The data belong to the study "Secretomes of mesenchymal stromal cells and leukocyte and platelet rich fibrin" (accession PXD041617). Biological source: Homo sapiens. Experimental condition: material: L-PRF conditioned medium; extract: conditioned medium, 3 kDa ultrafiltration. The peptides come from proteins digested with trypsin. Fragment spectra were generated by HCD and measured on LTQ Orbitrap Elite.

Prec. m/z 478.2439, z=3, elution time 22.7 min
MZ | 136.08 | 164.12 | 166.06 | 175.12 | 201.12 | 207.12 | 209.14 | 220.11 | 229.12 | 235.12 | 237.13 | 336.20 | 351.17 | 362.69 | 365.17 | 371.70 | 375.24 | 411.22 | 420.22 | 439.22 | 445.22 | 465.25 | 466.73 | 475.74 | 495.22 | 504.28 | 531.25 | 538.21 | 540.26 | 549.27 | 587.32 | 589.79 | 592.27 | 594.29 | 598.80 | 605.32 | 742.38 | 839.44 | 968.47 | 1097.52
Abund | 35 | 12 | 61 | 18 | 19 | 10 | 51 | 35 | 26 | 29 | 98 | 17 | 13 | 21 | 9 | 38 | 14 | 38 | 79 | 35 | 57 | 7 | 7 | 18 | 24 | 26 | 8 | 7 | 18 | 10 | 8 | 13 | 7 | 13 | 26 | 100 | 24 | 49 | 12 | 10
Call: VHVEEPHTETVR
Assignment confidence: 99%
Also possible: none close
Elemental formula: C61H97N19O21; Error: -0.5 ppm; Matched intensity: 79%; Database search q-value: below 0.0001; Protein match: Alpha-2-macroglobulin (A2M, P01023); Taxon: Homo sapiens; Observed mass: 1431.710 Da; Termini: one end was not made by the enzyme
Explained peaks: y5 605.32, b2 237.13, y7²⁺ 420.22, y11³⁺ 445.22, a2 209.14, y7 839.44, y7-H2O²⁺ 411.22, y6²⁺ 371.70, PH internal 235.12, VE internal 229.12, y4 504.28, y10²⁺ 598.80, y6 742.38, HVEE internal 495.22, y6-H2O²⁺ 362.69, TV internal 201.12, y8-H2O²⁺ 475.74, y1 175.12, y9-H2O²⁺ 540.26, b3 336.20, y3 375.24, y10-H2O²⁺ 589.79, b5 594.29, y8 968.47, y9²⁺ 549.27, y9 1097.52, PH-CO internal 207.12, y5-H2O 587.32, b4 465.25